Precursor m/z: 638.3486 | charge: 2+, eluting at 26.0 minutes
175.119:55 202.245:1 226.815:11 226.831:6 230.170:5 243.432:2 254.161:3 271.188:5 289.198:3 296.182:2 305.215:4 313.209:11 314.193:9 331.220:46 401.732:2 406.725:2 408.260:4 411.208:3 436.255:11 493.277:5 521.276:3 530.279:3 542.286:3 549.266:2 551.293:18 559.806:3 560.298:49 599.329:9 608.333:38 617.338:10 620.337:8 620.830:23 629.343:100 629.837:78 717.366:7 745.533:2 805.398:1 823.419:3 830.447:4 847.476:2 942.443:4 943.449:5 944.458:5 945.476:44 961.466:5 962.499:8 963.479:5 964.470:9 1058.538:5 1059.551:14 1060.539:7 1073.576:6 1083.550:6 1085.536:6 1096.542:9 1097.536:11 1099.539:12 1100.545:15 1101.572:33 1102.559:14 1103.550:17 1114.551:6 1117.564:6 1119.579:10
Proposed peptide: [+304.2071]-MGHSIDRR
Estimated confidence: high
Molecular formula: C46[13C]7H91N17[15N]2O15S | Error: -0.9 ppm | Explained intensity: 54% | Bond coverage: 6 of 7 | From protein: Large ribosomal subunit protein bL9 (rplI, Q6MRP1) | Residues: 105-112 | Neutral mass: 1274.683 Da | Stretches of unproven order: H3-S4
Assignments: y1 at 175.119 | y2 at 331.220 | b1 at 436.255 | b2 at 493.277 | b4 at 717.366 | b5 at 830.447 | b6 at 945.476 | b7 at 1101.572 | b7^2+ at 551.293 | y2-H2O at 313.209 | y2-NH3 at 314.193 | y7-NH3 at 823.419 | b5-H2O^2+ at 406.725 | b7-H2O^2+ at 542.286 | a1 at 408.260 | a7 at 1073.576 | parent-H2O^2+ at 629.343 | parent-NH3^2+ at 629.837 | intact tag at 305.215

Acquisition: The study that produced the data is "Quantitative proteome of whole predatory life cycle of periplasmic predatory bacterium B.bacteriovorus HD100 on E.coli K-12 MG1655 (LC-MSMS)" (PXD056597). Source species: Bdellovibrio bacteriovorus HD100. The sample: strain: HD100 and K-12 MG1655; material: cell pellet; genotype: wild type; medium: Ca/HEPES buffer. Enzymatic digestion was performed using trypsin. Measured on Orbitrap Fusion Lumos.